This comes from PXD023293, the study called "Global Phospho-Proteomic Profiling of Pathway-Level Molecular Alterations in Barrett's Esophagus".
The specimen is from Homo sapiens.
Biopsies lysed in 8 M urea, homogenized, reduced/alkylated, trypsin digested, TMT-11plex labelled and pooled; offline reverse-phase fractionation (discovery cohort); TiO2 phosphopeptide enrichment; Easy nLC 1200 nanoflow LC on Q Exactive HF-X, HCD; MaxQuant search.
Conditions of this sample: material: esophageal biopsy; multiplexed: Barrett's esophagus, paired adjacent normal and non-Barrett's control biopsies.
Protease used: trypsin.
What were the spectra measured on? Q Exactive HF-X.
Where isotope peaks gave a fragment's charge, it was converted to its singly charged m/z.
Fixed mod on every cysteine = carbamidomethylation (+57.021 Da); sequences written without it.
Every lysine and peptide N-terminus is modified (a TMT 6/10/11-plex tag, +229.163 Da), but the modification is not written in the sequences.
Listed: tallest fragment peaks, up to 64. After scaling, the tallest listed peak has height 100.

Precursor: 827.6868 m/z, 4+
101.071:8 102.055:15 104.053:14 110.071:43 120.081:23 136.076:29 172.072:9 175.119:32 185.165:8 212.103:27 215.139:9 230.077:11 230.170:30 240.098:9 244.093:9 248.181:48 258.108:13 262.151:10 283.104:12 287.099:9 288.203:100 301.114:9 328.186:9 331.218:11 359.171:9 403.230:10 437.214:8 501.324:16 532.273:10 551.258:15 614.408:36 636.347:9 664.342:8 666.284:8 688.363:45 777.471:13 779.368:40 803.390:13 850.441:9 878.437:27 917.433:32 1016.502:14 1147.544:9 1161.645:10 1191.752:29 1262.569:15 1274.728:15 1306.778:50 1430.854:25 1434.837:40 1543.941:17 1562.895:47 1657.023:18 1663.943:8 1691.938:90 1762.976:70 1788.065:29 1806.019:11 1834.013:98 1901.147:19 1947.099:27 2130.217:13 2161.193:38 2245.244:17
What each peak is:
- y_1 +R, 175.119
- y_2 +L, 288.203
- y_3 +D, 403.230
- y_4 +E, 532.273
- y_6 +GV, 688.363
- y_7 +D, 803.390
- y_8 +N, 917.433
- y_9 +V, 1016.502
- y_10 +M, 1147.544
- y_11 +D, 1262.569
- b_1 +T, 331.218
- b_3 +LG, 501.324
- b_4 +L, 614.408
- b_5 +Y, 777.471
- b_7 +GK, 1191.752
- b_8 +D, 1306.778
- b_9 +Q, 1434.837
- b_10 +Q, 1562.895
- b_11 +E, 1691.938
- b_12 +A, 1762.976
- b_13 +A, 1834.013
- b_14 +L, 1947.099
- b_16 +VD, 2161.193
- a_11, 1663.943
- a_13, 1806.019
- internal ND, 230.077
- internal QE-H2O, 240.098
- internal DQ, 244.093
- internal QE, 258.108
- internal NDG, 287.099
- internal LVD, 328.186
- Imm-Q, 101.071
- Imm-E, 102.055
- Imm-M, 104.053
- Imm-Y, 136.076
- tag ion, 230.170
Candidate: TLGLYGKDQQEAALVDMVNDGVEDLR, very high, 99%
Formula: C137[13C]8H237N35[15N]2O48S; Mass error: +0.3 ppm; Backbone bonds with an ion: 22 of 25; Taxon: Homo sapiens; Observed mass: 3306.718 Da; Order not shown by the fragments: L2-G3, G6-K7, G21-V22